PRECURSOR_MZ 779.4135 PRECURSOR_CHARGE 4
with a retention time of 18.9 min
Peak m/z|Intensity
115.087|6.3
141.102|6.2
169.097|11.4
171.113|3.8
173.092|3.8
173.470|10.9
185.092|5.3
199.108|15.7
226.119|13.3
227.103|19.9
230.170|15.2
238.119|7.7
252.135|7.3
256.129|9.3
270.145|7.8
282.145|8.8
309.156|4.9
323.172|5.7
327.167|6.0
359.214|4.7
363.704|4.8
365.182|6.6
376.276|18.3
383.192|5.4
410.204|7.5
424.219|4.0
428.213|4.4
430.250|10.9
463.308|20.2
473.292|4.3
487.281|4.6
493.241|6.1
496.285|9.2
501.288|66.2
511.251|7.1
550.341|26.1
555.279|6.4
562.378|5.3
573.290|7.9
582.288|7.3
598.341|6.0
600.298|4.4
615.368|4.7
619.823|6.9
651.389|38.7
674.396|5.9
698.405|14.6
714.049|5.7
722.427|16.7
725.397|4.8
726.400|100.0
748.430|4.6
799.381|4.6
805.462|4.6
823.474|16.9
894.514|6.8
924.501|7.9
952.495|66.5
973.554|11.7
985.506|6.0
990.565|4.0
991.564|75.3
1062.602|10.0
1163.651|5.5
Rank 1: [TMT6plex]-EAAPQPEPTTTATPASATTAPATATSSK[TMT6plex]
How sure: secure
Could also be: nothing close
Modified residues: a TMT 6/10/11-plex tag on the N-terminus and a TMT 6/10/11-plex tag on K28
Elemental formula: C127[13C]8H222N32[15N]2O49
Theoretical neutral mass: 3113.6134 Da
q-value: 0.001
Protein match: GYF domain-containing protein (CTHT_0064880, G0SG34)
Residues: 1060-1087
Organism: Chaetomium thermophilum
Observed mass: 3113.625 Da
Stretches of unproven order: P6-E7, P8-T18
Peak assignments: 141.102 [AP-28 internal], 169.097 [AP internal], 171.113 [PT-28 internal], 173.092 [TA internal], 199.108 [PT internal], 226.119 [PQ internal], 227.103 [PE internal], 230.170 [cleaved tag], 238.119 [PAS-18 internal], 252.135 [ATP-18 internal], 256.129 [PAS internal], 270.145 [ATP internal], 323.172 [PQP internal], 327.167 [PASA internal], 359.214 [b1], 376.276 [y1], 428.213 [PASAT internal], 430.250 [b2], 463.308 [y2], 473.292 [a3], 487.281 [y8-18^2], 496.285 [y8^2], 501.288 [b3], 550.341 [y3], 573.290 [PTTTAT internal], 598.341 [b4], 651.389 [y4], 698.405 [a5], 722.427 [y5], 726.400 [b5], 805.462 [y6-18], 823.474 [y6], 894.514 [y7], 924.501 [a7], 952.495 [b7], 973.554 [y8-18], 991.564 [y8], 1062.602 [y9], 1163.651 [y10]

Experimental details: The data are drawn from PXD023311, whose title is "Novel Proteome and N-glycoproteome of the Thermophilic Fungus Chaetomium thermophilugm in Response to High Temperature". Sample: Thermochaetoides thermophila. The study asks how the thermophilic fungus Chaetomium thermophilum adapts to high temperature. Mycelia grown for 3 days at the minimum, optimum and maximum growth temperatures (30, 50 and 55 °C) were compared by TMT-labelled quantitative proteomics and HILIC-enriched N-glycoproteomics. The sample: strain: CGMCC 3.17990; material: mycelium; medium: CCM medium; time: 3 days growth; temperature: 30, 50 and 55 °C mixed in one TMT set; fraction: 4. The sample was digested using trypsin. Mass spectrometer Q Exactive Plus, fragmentation HCD.